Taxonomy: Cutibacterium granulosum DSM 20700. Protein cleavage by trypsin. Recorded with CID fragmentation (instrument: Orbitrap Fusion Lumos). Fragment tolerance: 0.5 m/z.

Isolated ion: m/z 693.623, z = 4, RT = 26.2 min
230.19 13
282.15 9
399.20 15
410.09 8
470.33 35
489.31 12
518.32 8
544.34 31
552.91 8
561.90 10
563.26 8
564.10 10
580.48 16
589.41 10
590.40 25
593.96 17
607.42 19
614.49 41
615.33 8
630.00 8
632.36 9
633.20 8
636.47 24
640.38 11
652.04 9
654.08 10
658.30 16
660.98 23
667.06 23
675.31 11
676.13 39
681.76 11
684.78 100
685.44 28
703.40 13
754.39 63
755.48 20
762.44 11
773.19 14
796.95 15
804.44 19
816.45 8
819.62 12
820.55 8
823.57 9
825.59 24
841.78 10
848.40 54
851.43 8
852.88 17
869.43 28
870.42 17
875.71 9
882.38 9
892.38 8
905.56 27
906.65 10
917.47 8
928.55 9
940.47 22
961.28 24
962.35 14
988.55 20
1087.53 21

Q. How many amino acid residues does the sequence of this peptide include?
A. Its length is 26 residues.

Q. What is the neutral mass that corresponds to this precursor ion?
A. 2770.463 Da = 4 × (m/z − 1.00728).

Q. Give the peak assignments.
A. 489.31: y5+, 590.40: y6+, 703.40: y7+, 804.44: y8+, 905.56: y9+, 614.49: y12++, 796.95: y15++, 825.59: y16++, 882.38: y17++, 961.28: y19++, 848.40: y24+++, 230.19: b2+, 851.43: b7+, 561.90: b10++, 773.19: b14++, 841.78: b15++, 685.44: y7-H2O+, 816.45: y16-H2O++, 906.65: y9+ isotope

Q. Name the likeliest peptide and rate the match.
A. TKPHC(+57.02)NIGTIGHIDHGKTTLTAAISK
Est. probability: 99%

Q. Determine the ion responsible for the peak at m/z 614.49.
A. That peak, m/z 614.49, is y12++: the last 12 residues (HGKTTLTAAISK), charge 2+.

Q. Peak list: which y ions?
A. y5, y6, y7, y8, y9, y12, y15, y16, y17, y19 and y24.

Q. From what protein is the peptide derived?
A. Elongation factor Tu (tuf, U1G9Y4), residues 9 to 34.

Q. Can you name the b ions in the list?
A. b2, b7, b10, b14 and b15.